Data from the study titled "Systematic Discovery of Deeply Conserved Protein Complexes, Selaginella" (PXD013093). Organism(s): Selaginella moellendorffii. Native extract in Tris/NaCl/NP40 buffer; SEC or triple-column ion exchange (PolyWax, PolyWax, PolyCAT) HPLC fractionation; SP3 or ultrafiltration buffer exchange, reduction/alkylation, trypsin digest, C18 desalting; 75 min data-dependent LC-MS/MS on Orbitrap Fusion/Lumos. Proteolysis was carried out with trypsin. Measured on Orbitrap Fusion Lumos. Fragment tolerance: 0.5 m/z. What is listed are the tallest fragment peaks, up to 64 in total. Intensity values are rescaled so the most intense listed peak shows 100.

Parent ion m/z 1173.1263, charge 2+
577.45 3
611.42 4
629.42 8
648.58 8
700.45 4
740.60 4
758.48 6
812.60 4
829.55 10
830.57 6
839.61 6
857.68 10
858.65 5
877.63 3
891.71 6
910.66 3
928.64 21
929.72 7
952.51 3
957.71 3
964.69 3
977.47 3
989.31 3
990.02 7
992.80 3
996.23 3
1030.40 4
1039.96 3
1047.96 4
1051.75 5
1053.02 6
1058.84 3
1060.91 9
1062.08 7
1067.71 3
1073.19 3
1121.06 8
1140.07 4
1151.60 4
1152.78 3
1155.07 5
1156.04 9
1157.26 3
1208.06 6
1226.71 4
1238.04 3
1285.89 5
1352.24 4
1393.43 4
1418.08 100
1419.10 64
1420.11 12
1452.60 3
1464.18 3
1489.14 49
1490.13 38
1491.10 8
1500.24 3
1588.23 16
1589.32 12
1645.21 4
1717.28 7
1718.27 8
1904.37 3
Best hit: EVDVWEVAPLFADLLASTTIR (confidence 99%)
Mods: none; Calculated mass: 2344.2315 Da; Bond coverage: 10 of 20; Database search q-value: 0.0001; Observed mass: 2344.238 Da; Residues the ladder does not order: E1-V4, P9-L10, D13-L15, S17-R21
What each peak is: 1418.08 = y13, 1419.10 = y13 isotope, 1489.14 = y14, 1490.13 = y14 isotope, 928.64 = b8, 1588.23 = y15, 1589.32 = y15 isotope, 857.68 = b7, 829.55 = a7, 1060.91 = y10, 648.58 = y6, 1718.27 = y16 isotope, 629.42 = b5, 929.72 = b8 isotope, 1062.08 = y10 isotope, 1717.28 = y16, 990.02 = y9, 1208.06 = y11, 758.48 = b6, 839.61 = b7-H2O, 1285.89 = b11, 858.65 = b7 isotope, 740.60 = b6-H2O, 611.42 = b5-H2O, 910.66 = b8-H2O, 577.45 = y5, 952.51 = y17++